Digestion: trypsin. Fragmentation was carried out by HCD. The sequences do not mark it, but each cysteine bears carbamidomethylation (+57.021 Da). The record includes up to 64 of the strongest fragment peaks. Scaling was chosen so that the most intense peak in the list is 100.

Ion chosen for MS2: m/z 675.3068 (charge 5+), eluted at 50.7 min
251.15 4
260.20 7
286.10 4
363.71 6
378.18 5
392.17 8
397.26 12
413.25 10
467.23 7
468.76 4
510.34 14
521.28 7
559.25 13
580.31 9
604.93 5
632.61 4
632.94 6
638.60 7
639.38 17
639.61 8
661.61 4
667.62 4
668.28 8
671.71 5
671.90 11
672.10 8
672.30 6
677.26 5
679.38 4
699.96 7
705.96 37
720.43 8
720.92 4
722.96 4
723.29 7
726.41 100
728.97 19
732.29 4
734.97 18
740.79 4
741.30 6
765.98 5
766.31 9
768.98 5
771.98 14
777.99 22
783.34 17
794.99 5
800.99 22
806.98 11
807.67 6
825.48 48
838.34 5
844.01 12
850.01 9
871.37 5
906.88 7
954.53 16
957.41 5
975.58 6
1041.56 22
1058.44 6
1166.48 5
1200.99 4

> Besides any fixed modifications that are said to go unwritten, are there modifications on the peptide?
No.

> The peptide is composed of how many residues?
31 residues.

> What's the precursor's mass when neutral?
Neutral mass: 3371.498 Da; formula: (m/z − 1.00728) × 5.

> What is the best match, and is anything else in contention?
NSKNDSHPSSDKEEGEATSDSESEVSEIHIK
Posterior probability: 99%
Competing matches: n/a

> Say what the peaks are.
251.15 is internal IH, 260.20 is y2, 363.71 is y6^2, 392.17 is b7^2, 397.26 is y3, 413.25 is y7^2, 467.23 is internal SEIH, 468.76 is y8-H2O^2, 510.34 is y4, 521.28 is y9^2, 559.25 is b5, 604.93 is b17^3, 638.60 is b18^3, 639.38 is y5, 667.62 is b19^3, 671.71 is precursor-H2O^5, 671.90 is precursor-NH3^5, 672.10 is precursor-NH3^5 isotope, 672.30 is precursor-NH3^5 2nd isotope, 705.96 is b20^3, 726.41 is y6, 734.97 is b21^3, 766.31 is b7-NH3, 777.99 is b22^3, 783.34 is b7, 825.48 is y7, 850.01 is b24^3, 871.37 is b16^2, 906.88 is b17^2, 954.53 is y8, 957.41 is b18^2, 1041.56 is y9, 1058.44 is b20^2, 1166.48 is b22^2, 1200.99 is b23-H2O^2

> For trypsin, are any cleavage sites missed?
missed=2; after K3 and K12.

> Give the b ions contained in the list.
b5, b7, b16, b17, b18, b19, b20, b21, b22 and b24.

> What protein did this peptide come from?
NK-tumor recognition protein (NKTR, P30414), residues 898 to 928.

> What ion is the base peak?
The annotation at m/z 726.41 is y6, which stands for the last 6 residues (SEIHIK), charge 1+.